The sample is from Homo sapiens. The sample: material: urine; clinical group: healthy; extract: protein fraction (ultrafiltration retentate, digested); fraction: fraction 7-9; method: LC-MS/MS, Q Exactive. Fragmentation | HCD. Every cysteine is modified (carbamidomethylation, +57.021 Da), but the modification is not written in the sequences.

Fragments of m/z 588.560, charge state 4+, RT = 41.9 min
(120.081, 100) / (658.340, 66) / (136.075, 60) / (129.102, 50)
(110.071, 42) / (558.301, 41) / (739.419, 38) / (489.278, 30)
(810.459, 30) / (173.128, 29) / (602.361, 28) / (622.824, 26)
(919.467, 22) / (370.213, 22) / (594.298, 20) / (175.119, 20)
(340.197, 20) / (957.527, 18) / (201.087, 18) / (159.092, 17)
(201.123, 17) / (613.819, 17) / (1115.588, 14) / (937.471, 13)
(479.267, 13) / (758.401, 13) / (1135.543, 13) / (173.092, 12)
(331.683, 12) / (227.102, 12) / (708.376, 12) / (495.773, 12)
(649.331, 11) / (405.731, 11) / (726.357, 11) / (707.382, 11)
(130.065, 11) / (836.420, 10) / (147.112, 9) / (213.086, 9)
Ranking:
1. LTHNQLETVAEGTFAHLSNLR: 99%
Modifications: none
Calculated monoisotopic mass: 2350.2030 Da
Intensity explained: 74%
Backbone bonds with an ion: 13 of 20
Organism: Homo sapiens
Neutral mass: 2350.211 Da
Order taken from the database: L1-Q5, G12-T13, S18-L20
Peak annotations: H immonium = 110.07 | F immonium = 120.08 | internal AE-CO = 173.09 | internal TV-CO = 173.13 | y1 = 175.12 | internal AE = 201.09 | internal TV = 201.12 | y6++ = 370.21 | y7++ = 405.73 | y8++ = 479.27 | y4 = 489.28 | y10++ = 558.30 | b5 = 594.30 | y5 = 602.36 | y11-H2O++ = 613.82 | y11++ = 622.82 | y12-H2O++ = 649.33 | y12++ = 658.34 | b6 = 707.38 | y6 = 739.42 | y14++ = 758.40 | y7 = 810.46 | b7 = 836.42 | b8-H2O = 919.47 | b8 = 937.47 | y8 = 957.53 | y10 = 1115.59